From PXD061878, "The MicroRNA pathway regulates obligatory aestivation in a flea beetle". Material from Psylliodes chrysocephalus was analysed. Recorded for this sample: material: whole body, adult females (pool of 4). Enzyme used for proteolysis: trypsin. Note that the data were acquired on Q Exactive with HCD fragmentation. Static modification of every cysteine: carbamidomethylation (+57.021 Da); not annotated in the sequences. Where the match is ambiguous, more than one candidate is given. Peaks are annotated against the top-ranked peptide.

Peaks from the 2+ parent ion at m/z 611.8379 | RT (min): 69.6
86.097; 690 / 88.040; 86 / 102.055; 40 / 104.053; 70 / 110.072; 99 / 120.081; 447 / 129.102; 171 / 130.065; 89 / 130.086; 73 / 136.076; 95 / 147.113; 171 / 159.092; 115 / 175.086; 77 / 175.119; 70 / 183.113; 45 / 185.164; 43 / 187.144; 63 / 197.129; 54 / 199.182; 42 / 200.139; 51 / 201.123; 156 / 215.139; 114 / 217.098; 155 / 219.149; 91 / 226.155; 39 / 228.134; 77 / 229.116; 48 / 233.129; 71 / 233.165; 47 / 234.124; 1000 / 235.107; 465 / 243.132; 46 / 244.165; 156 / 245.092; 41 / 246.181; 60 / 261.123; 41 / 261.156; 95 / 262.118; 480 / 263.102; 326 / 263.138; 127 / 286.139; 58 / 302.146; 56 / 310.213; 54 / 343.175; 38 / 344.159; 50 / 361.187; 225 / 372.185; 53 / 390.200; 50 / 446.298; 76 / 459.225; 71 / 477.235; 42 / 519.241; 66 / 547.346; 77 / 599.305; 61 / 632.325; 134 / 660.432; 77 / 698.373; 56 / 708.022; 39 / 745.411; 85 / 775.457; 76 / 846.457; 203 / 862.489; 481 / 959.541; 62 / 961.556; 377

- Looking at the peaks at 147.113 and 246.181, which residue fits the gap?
  Taking the difference yields 99.068, in agreement with valine (V), residue mass 99.068.

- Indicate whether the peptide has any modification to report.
  No, nothing to report.

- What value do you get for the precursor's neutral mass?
  Applying (m/z − 1.00728) × 2 yields 1221.661 Da.

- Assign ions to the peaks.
  147.113 y1 +K, 246.181 y2 +V, 446.298 y4 +SL, 547.346 y5 +T, 660.432 y6 +L, 775.457 y7 +D, 862.489 y8 +S, 961.556 y9 +V, 262.118 b2 +NF, 361.187 b3 +V, 129.102 y1-H2O, 130.086 y1-NH3, 245.092 b2-NH3, 343.175 b3-H2O, 344.159 b3-NH3, 234.124 a2, 183.113 SL-H2O internal, 187.144 LT-CO internal, 197.129 LT-H2O internal, 201.123 SL internal, 215.139 LT internal, 86.097 L/I immonium, 88.040 D immonium, 120.081 F immonium

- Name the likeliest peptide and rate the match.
  NFVSDLTSLVK
Certainty: 0.99

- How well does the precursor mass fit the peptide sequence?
  The computed m/z is 611.8375; the error is therefore +0.6 ppm.

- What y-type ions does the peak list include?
  y1, y2, y4, y5, y6, y7, y8 and y9.

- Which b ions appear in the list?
  b2 and b3.

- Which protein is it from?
  Uncharacterized protein (PSYICH_LOCUS3231, A0A9P0CLP0), residues 138 to 148.